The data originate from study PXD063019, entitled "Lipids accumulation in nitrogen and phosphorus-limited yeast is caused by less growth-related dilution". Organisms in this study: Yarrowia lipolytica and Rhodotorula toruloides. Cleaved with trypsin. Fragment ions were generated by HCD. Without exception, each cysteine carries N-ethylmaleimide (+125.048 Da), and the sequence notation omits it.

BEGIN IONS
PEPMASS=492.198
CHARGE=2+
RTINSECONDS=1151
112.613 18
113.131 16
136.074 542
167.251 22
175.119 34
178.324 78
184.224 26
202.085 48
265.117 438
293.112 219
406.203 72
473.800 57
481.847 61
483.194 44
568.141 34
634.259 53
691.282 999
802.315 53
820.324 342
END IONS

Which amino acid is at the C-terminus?
Arginine, symbol R.

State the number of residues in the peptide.
Its length is 8 residues.

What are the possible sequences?
1) YEGCSGSR	high

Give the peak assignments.
136.074  imm. Y
175.119  y1
265.117  a2
293.112  b2
406.203  y4
483.194  precursor-H2O 2+
634.259  y5
691.282  y6
802.315  y7-H2O
820.324  y7

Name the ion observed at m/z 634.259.
The ion at m/z 634.259 is y5, corresponding to the last 5 residues (CSGSR), charge 1+.

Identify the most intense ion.
The peak at m/z 691.282 belongs to y6, i.e. the last 6 residues (GCSGSR), charge 1+.